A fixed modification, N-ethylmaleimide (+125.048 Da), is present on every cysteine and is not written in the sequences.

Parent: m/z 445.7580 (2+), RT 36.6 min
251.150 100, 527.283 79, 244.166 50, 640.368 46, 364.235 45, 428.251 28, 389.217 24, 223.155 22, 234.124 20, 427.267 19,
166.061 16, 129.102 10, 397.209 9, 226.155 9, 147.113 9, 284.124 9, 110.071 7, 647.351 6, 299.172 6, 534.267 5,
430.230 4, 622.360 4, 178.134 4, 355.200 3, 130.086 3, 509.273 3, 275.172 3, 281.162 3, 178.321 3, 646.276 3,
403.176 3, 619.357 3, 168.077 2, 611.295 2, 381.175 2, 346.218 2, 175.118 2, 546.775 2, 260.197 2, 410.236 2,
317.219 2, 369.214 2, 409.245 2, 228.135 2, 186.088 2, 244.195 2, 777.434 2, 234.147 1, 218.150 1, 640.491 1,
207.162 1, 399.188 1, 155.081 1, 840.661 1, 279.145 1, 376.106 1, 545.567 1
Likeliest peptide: LHIPGEPK [0.99]
PTMs: none
Calculated monoisotopic mass: 889.5022 Da
Precursor error: -0.8 ppm
Backbone bonds with an ion: 6 of 7
Neutral mass: 889.501 Da
Cleavage: one end was not made by the enzyme
Ion assignments: y(1) = 147.113 | y(2) = 244.166 | y(4) = 430.230 | y(5) = 527.283 | y(6) = 640.368 | y(7) = 777.434 | y(7)^2 = 389.217 | b(2) = 251.150 | b(3) = 364.235 | b(6) = 647.351 | y(1)-H2O = 129.102 | y(1)-NH3 = 130.086 | y(2)-H2O = 226.155 | y(3)-H2O = 355.200 | y(5)-H2O = 509.273 | y(6)-H2O = 622.360 | a(2) = 223.155 | a(6) = 619.357 | PG internal = 155.081 | PGE internal = 284.124 | PGEP internal = 381.175 | IPGE internal = 397.209 | imm. H = 110.071

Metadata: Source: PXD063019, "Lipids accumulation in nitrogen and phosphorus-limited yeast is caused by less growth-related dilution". Species in the dataset: Yarrowia lipolytica and Rhodotorula toruloides. The sample: strain: IFO0880; material: cells; method: label-free data-dependent acquisition, Orbitrap Fusion Lumos. Proteolytic enzyme: trypsin. These are HCD spectra.